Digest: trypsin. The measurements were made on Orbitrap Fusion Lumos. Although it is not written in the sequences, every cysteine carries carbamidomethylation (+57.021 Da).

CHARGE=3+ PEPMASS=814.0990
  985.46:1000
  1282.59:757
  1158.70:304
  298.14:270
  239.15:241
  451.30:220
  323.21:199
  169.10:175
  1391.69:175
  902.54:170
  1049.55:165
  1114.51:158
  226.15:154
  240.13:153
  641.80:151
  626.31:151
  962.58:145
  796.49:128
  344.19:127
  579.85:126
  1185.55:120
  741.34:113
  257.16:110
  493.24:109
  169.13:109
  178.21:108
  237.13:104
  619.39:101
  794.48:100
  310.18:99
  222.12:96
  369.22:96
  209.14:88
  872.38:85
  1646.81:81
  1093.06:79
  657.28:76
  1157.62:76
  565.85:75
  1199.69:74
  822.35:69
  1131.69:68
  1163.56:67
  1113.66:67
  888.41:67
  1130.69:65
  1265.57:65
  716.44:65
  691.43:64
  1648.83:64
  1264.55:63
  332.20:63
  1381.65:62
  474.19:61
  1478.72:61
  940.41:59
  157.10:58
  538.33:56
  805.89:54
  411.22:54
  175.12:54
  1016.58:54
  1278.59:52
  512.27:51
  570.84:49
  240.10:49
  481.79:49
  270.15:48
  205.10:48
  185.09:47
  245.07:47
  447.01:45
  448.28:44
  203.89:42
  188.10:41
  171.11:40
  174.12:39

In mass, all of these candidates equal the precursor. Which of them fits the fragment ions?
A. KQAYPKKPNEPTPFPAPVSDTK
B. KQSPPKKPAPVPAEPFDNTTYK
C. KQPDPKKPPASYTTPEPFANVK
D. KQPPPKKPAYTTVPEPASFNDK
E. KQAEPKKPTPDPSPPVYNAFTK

KQSPPKKPAPVPAEPFDNTTYK, candidate B. Series b and y, matched ions: 1 for A, 22 for B, 2 for C, 1 for D and 1 for E.

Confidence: 99%
Labelled peaks:
* 157.10 = int(SP-CO)
* 169.10 = int(PA)
* 185.09 = int(SP)
* 226.15 = int(PK)
* 239.15 = b2-H2O
* 240.13 = b2-NH3
* 257.16 = b2
* 298.14 = int(PAE)
* 310.18 = y2
* 323.21 = int(PPK)
* 344.19 = b3
* 411.22 = y3
* 451.30 = int(PPKK)
* 474.19 = int(PFDN)
* 481.79 = b9^2+
* 493.24 = y8^2+
* 512.27 = y4
* 570.84 = b11-H2O^2+
* 579.85 = b11^2+
* 619.39 = int(PPKKPA)
* 626.31 = y5
* 641.80 = y11^2+
* 741.34 = y6
* 794.48 = b7
* 888.41 = y7
* 962.58 = b9
* 985.46 = y8
* 1114.51 = y9
* 1158.70 = b11
* 1185.55 = y10
* 1265.57 = y11-NH3
* 1282.59 = y11
* 1381.65 = y12
* 1478.72 = y13
* 1646.81 = y15